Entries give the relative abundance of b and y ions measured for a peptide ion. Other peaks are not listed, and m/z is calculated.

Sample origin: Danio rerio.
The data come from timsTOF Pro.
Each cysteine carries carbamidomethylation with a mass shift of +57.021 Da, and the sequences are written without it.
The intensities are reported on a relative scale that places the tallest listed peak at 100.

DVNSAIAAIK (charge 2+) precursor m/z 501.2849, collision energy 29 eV
```text
moz=260.197, relInt=60, annotation=y2
moz=329.146, relInt=86, annotation=b3
moz=331.234, relInt=57, annotation=y3
moz=402.271, relInt=100, annotation=y4
moz=416.178, relInt=24, annotation=b4
moz=515.355, relInt=47, annotation=y5
moz=586.392, relInt=70, annotation=y6
moz=673.424, relInt=64, annotation=y7
moz=787.467, relInt=84, annotation=y8
```

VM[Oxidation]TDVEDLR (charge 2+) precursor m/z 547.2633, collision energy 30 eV
```text
moz=247.111, relInt=21, annotation=b2
moz=288.203, relInt=100, annotation=y2
moz=403.230, relInt=59, annotation=y3
moz=463.186, relInt=25, annotation=b4
moz=532.273, relInt=82, annotation=y4
moz=562.254, relInt=11, annotation=b5
moz=631.341, relInt=51, annotation=y5
moz=691.297, relInt=6, annotation=b6
moz=746.368, relInt=41, annotation=y6
moz=806.324, relInt=23, annotation=b7
moz=847.416, relInt=90, annotation=y7
moz=994.451, relInt=22, annotation=y8
```

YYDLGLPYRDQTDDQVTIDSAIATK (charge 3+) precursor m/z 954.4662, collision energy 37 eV
```text
moz=248.160, relInt=7, annotation=y2
moz=327.134, relInt=10, annotation=b2
moz=442.161, relInt=100, annotation=b3
moz=503.319, relInt=38, annotation=y5
moz=509.793, relInt=51, annotation=y10²⁺
moz=555.245, relInt=9, annotation=b4
moz=573.822, relInt=40, annotation=y11²⁺
moz=590.351, relInt=28, annotation=y6
moz=612.266, relInt=23, annotation=b5
moz=692.830, relInt=31, annotation=b11²⁺
moz=705.378, relInt=42, annotation=y7
moz=725.350, relInt=18, annotation=b6
moz=800.868, relInt=41, annotation=b13²⁺
moz=803.402, relInt=39, annotation=y15²⁺
moz=818.462, relInt=40, annotation=y8
moz=858.381, relInt=43, annotation=b14²⁺
moz=919.509, relInt=30, annotation=y9
moz=922.410, relInt=24, annotation=b15²⁺
moz=938.966, relInt=29, annotation=y17²⁺
moz=971.945, relInt=8, annotation=b16²⁺
moz=1018.578, relInt=7, annotation=y10
moz=1022.468, relInt=49, annotation=b17²⁺
moz=1069.024, relInt=42, annotation=y19²⁺
moz=1079.010, relInt=56, annotation=b18²⁺
moz=1125.566, relInt=30, annotation=y20²⁺
moz=1136.524, relInt=38, annotation=b19²⁺
moz=1146.636, relInt=8, annotation=y11
moz=1154.077, relInt=43, annotation=y21²⁺
moz=1210.619, relInt=7, annotation=y22²⁺
moz=1256.595, relInt=9, annotation=b10
moz=1268.132, relInt=30, annotation=y23²⁺
moz=1384.653, relInt=7, annotation=b11
```

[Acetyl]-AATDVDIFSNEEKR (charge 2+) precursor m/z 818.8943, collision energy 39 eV
```text
moz=286.140, relInt=5, annotation=b3
moz=303.214, relInt=10, annotation=y2
moz=401.167, relInt=52, annotation=b4
moz=432.257, relInt=20, annotation=y3
moz=500.235, relInt=77, annotation=b5
moz=561.299, relInt=19, annotation=y4
moz=615.262, relInt=69, annotation=b6
moz=675.342, relInt=17, annotation=y5
moz=728.346, relInt=16, annotation=b7
moz=762.374, relInt=47, annotation=y6
moz=875.415, relInt=4, annotation=b8
moz=909.442, relInt=100, annotation=y7
moz=1022.527, relInt=23, annotation=y8
moz=1137.553, relInt=19, annotation=y9
moz=1236.622, relInt=21, annotation=y10
moz=1351.649, relInt=4, annotation=y11
moz=1452.697, relInt=4, annotation=y12
```

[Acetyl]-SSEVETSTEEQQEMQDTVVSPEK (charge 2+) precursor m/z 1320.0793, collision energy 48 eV
```text
moz=276.155, relInt=23, annotation=y2
moz=346.124, relInt=23, annotation=b3
moz=373.208, relInt=32, annotation=y3
moz=445.193, relInt=26, annotation=b4
moz=460.240, relInt=100, annotation=y4
moz=559.309, relInt=35, annotation=y5
moz=574.235, relInt=25, annotation=b5
moz=658.377, relInt=33, annotation=y6
moz=675.283, relInt=22, annotation=b6
moz=759.425, relInt=24, annotation=y7
moz=762.315, relInt=20, annotation=b7
moz=863.363, relInt=13, annotation=b8
moz=874.452, relInt=12, annotation=y8
moz=992.405, relInt=5, annotation=b9
moz=1002.510, relInt=15, annotation=y9
moz=1121.448, relInt=11, annotation=b10
moz=1133.551, relInt=5, annotation=y10
moz=1249.507, relInt=9, annotation=b11
moz=1262.593, relInt=19, annotation=y11
moz=1377.565, relInt=5, annotation=b12
moz=1390.652, relInt=20, annotation=y12
```

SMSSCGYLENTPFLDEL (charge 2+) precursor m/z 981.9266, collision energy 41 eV
```text
moz=219.080, relInt=58, annotation=b2
moz=306.112, relInt=52, annotation=b3
moz=376.171, relInt=52, annotation=y3
moz=489.255, relInt=60, annotation=y4
moz=553.174, relInt=45, annotation=b5
moz=636.324, relInt=48, annotation=y5
moz=733.377, relInt=75, annotation=y6
moz=773.259, relInt=22, annotation=b7
moz=834.424, relInt=85, annotation=y7
moz=886.343, relInt=100, annotation=b8
moz=948.467, relInt=25, annotation=y8
moz=1015.386, relInt=83, annotation=b9
moz=1190.594, relInt=60, annotation=y10
moz=1230.477, relInt=35, annotation=b11
```

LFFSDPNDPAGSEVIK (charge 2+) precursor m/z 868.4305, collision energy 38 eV
```text
moz=610.287, relInt=85, annotation=b5
moz=632.361, relInt=55, annotation=y6
moz=800.451, relInt=100, annotation=y8
moz=936.410, relInt=26, annotation=b8
moz=1029.521, relInt=12, annotation=y10
moz=1126.574, relInt=23, annotation=y11
```

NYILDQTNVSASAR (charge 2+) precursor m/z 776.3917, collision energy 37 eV
```text
moz=246.156, relInt=27, annotation=y2
moz=278.114, relInt=100, annotation=b2
moz=333.188, relInt=20, annotation=y3
moz=391.198, relInt=76, annotation=b3
moz=404.225, relInt=45, annotation=y4
moz=491.257, relInt=45, annotation=y5
moz=504.282, relInt=19, annotation=b4
moz=590.326, relInt=34, annotation=y6
moz=619.309, relInt=28, annotation=b5
moz=704.369, relInt=55, annotation=y7
moz=747.367, relInt=9, annotation=b6
moz=805.416, relInt=16, annotation=y8
moz=848.415, relInt=24, annotation=b7
moz=933.475, relInt=39, annotation=y9
moz=1048.502, relInt=24, annotation=y10
moz=1061.526, relInt=33, annotation=b9
moz=1161.586, relInt=42, annotation=y11
moz=1274.670, relInt=17, annotation=y12
```

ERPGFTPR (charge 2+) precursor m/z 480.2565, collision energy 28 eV
```text
moz=272.172, relInt=21, annotation=y2
moz=286.151, relInt=100, annotation=b2
moz=373.219, relInt=19, annotation=y3
moz=383.204, relInt=42, annotation=b3
moz=440.225, relInt=66, annotation=b4
moz=520.288, relInt=37, annotation=y4
moz=577.309, relInt=52, annotation=y5
moz=587.294, relInt=32, annotation=b5
moz=674.362, relInt=63, annotation=y6
moz=688.341, relInt=40, annotation=b6
moz=785.394, relInt=8, annotation=b7
moz=830.463, relInt=16, annotation=y7
```

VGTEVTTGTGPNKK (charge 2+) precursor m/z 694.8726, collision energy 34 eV
```text
moz=258.145, relInt=19, annotation=b3
moz=275.208, relInt=35, annotation=y2
moz=387.187, relInt=34, annotation=b4
moz=389.251, relInt=33, annotation=y3
moz=486.256, relInt=17, annotation=b5
moz=486.303, relInt=16, annotation=y4
moz=543.325, relInt=43, annotation=y5
moz=587.304, relInt=16, annotation=b6
moz=644.373, relInt=15, annotation=y6
moz=688.351, relInt=15, annotation=b7
moz=701.394, relInt=22, annotation=y7
moz=745.373, relInt=55, annotation=b8
moz=802.442, relInt=100, annotation=y8
moz=903.442, relInt=8, annotation=b10
moz=903.489, relInt=84, annotation=y9
moz=1002.558, relInt=30, annotation=y10
moz=1131.600, relInt=28, annotation=y11
moz=1232.648, relInt=24, annotation=y12
moz=1289.670, relInt=27, annotation=y13
```

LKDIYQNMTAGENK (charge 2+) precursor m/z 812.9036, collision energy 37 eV
```text
moz=242.186, relInt=36, annotation=b2
moz=261.156, relInt=45, annotation=y2
moz=357.213, relInt=100, annotation=b3
moz=390.198, relInt=31, annotation=y3
moz=447.220, relInt=50, annotation=y4
moz=470.297, relInt=44, annotation=b4
moz=518.257, relInt=19, annotation=y5
moz=619.305, relInt=33, annotation=y6
moz=633.361, relInt=31, annotation=b5
moz=750.345, relInt=28, annotation=y7
moz=761.419, relInt=29, annotation=b6
moz=864.388, relInt=29, annotation=y8
moz=875.462, relInt=39, annotation=b7
moz=992.447, relInt=18, annotation=y9
moz=1006.503, relInt=9, annotation=b8
moz=1107.550, relInt=20, annotation=b9
moz=1155.510, relInt=19, annotation=y10
moz=1178.587, relInt=21, annotation=b10
moz=1268.594, relInt=9, annotation=y11
moz=1383.621, relInt=8, annotation=y12
```

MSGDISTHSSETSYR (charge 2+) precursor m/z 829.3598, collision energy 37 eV
```text
moz=338.182, relInt=3, annotation=y2
moz=391.128, relInt=6, annotation=b4
moz=425.214, relInt=4, annotation=y3
moz=504.212, relInt=10, annotation=b5
moz=526.262, relInt=5, annotation=y4
moz=591.244, relInt=5, annotation=b6
moz=655.305, relInt=4, annotation=y5
moz=692.292, relInt=2, annotation=b7
moz=742.337, relInt=13, annotation=y6
moz=829.351, relInt=24, annotation=b8
moz=829.369, relInt=100, annotation=y7
moz=916.383, relInt=2, annotation=b9
moz=966.428, relInt=7, annotation=y8
moz=1003.415, relInt=4, annotation=b10
moz=1067.475, relInt=1, annotation=y9
moz=1132.458, relInt=6, annotation=b11
moz=1154.507, relInt=4, annotation=y10
```

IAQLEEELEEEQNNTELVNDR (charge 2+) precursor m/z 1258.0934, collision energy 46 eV
```text
moz=290.146, relInt=27, annotation=y2
moz=313.187, relInt=28, annotation=b3
moz=404.189, relInt=100, annotation=y3
moz=426.271, relInt=6, annotation=b4
moz=503.257, relInt=29, annotation=y4
moz=555.314, relInt=22, annotation=b5
moz=616.341, relInt=56, annotation=y5
moz=684.356, relInt=40, annotation=b6
moz=745.384, relInt=24, annotation=y6
moz=813.399, relInt=25, annotation=b7
moz=846.432, relInt=28, annotation=y7
moz=926.483, relInt=20, annotation=b8
moz=960.474, relInt=20, annotation=y8
moz=1055.526, relInt=14, annotation=b9
moz=1074.517, relInt=31, annotation=y9
moz=1184.568, relInt=5, annotation=b10
moz=1202.576, relInt=13, annotation=y10
moz=1313.611, relInt=7, annotation=b11
moz=1331.619, relInt=11, annotation=y11
moz=1441.669, relInt=28, annotation=b12
moz=1460.661, relInt=13, annotation=y12
```

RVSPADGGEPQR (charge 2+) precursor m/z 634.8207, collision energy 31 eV
```text
moz=400.230, relInt=39, annotation=y3
moz=440.262, relInt=69, annotation=b4
moz=626.326, relInt=50, annotation=b6
moz=643.316, relInt=100, annotation=y6
moz=758.343, relInt=17, annotation=y7
moz=829.380, relInt=39, annotation=y8
moz=869.411, relInt=39, annotation=b9
moz=966.464, relInt=37, annotation=b10
moz=1013.465, relInt=24, annotation=y10
moz=1094.522, relInt=35, annotation=b11
```